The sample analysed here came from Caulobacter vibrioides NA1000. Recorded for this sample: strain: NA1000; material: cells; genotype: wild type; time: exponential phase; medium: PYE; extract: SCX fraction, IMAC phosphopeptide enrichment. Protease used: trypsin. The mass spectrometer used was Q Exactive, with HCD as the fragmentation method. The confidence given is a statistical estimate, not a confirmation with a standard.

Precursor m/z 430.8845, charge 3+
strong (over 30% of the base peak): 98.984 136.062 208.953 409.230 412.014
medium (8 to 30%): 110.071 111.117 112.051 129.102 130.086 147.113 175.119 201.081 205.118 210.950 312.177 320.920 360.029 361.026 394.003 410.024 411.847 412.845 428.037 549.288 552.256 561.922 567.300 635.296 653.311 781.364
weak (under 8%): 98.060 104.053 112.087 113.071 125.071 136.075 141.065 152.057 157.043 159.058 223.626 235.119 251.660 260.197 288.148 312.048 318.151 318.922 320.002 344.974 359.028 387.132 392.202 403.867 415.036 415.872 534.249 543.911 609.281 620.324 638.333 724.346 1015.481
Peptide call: MRYTTAGTPHR
P(correct): 99%
Modifications: none
Elemental formula: C54H87N19O16S
Theoretical neutral mass: 1289.6299 Da
Explained intensity: 28%
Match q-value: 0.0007
Protein's organism: Caulobacter vibrioides
Order not shown by the fragments: M1-R2, Y3-T4
Fragment annotation:
175.119: y_1
312.177: y_2
409.230: y_3
205.118: y_3 2+
567.300: y_5
638.333: y_6
288.148: b_2
552.256: b_4
653.311: b_5
724.346: b_6
781.364: b_7
392.202: y_3-NH3
549.288: y_5-H2O
620.324: y_6-H2O
534.249: b_4-H2O
635.296: b_5-H2O
318.151: b_5-H2O 2+
104.053: imm. M
110.071: imm. H
112.087: imm. R-NH3
136.075: imm. Y